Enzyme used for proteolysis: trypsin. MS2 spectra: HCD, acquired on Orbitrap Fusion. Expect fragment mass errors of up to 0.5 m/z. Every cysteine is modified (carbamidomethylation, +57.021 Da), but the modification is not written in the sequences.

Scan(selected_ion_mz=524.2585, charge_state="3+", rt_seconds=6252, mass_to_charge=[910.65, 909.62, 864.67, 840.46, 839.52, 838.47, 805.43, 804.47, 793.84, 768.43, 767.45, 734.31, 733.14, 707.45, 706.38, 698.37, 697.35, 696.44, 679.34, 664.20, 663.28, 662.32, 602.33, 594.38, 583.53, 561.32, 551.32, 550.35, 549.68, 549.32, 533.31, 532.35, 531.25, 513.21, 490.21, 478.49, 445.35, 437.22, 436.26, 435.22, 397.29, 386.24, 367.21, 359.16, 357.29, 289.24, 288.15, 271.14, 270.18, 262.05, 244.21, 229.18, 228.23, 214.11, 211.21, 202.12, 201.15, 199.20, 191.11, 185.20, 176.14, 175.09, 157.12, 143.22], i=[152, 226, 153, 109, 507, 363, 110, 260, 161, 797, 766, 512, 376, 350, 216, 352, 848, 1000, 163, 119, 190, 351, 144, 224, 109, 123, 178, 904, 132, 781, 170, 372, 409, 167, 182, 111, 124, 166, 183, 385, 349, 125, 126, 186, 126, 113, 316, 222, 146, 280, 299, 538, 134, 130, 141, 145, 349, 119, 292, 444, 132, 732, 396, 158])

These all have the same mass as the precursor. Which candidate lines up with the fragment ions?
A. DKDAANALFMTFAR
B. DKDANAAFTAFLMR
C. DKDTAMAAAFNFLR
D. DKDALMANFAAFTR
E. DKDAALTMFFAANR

Which one? C, DKDTAMAAAFNFLR.

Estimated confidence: very high, 99%
Fragment ions: 175.09 y1; 288.15 y2; 435.22 y3; 549.32 y4; 696.44 y5; 767.45 y6; 838.47 y7; 909.62 y8; 244.21 b2; 359.16 b3; 531.25 b5; 662.32 b6; 367.21 b7^2; 804.47 b8; 157.12 y1-H2O; 270.18 y2-H2O; 271.14 y2-NH3; 679.34 y5-NH3; 513.21 b5-H2O; 663.28 b6 13C; 805.43 b8 13C; 910.65 y8 13C